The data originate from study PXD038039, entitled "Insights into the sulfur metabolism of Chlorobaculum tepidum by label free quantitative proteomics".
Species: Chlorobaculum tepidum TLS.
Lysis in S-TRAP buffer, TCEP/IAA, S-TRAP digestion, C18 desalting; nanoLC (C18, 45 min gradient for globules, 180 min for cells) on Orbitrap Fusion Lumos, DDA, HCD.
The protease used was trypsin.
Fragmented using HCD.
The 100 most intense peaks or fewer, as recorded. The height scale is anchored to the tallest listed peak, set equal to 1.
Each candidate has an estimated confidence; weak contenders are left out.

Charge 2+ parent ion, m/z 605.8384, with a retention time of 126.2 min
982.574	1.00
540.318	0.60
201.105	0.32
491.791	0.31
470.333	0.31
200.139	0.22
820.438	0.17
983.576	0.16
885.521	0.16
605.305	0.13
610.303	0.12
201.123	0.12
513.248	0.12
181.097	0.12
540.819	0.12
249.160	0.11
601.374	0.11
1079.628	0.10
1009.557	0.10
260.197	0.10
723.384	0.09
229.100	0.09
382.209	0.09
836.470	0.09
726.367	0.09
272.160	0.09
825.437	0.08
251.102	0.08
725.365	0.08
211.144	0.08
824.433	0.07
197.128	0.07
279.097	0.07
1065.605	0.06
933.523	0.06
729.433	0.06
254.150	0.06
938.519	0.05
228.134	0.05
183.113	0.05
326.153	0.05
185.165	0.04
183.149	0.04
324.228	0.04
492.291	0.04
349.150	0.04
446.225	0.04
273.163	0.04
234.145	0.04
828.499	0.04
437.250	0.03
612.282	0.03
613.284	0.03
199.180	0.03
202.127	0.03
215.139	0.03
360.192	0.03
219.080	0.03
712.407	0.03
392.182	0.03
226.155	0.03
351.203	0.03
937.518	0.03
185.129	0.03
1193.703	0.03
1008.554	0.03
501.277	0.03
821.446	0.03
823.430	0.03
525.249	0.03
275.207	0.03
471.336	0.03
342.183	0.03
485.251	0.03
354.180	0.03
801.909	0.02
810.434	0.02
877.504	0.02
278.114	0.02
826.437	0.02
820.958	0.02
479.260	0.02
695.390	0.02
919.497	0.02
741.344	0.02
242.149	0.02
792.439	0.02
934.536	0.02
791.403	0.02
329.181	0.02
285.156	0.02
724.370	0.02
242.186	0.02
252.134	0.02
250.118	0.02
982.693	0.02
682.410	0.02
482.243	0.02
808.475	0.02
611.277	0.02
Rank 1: MPPGVQMPLIK
Conf.: high
Modified residues: none | Elemental formula: C55H95N13O13S2 | Calculated mass: 1209.6614 Da | Mass error: +0.7 ppm | Explained intensity: 60% | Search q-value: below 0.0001 | Species: Chlorobaculum tepidum | Neutral mass: 1209.662 Da
What each peak is:
* 260.197 = y2
* 470.333 = y4
* 601.374 = y5
* 729.433 = y6
* 828.499 = y7
* 885.521 = y8
* 982.574 = y9
* 491.791 = y9²⁺
* 1079.628 = y10
* 540.318 = y10²⁺
* 229.100 = b2
* 326.153 = b3
* 482.243 = b5
* 610.303 = b6
* 741.344 = b7
* 242.186 = y2-H2O
* 712.407 = y6-NH3
* 201.105 = a2
* 183.149 = int PL-CO
* 200.139 = int VQ-CO
* 211.144 = int PL
* 228.134 = int VQ
* 252.134 = int PPG
* 254.150 = int PGV
* 285.156 = int GVQ
* 324.228 = int PLI
* 342.183 = int MPL
* 351.203 = int PPGV
* 382.209 = int PGVQ
* 479.260 = int PPGVQ
* 513.248 = int PGVQM
* 471.336 = y4+i
* 492.291 = y9²⁺+i
* 540.819 = y10²⁺+i
* 983.576 = y9+i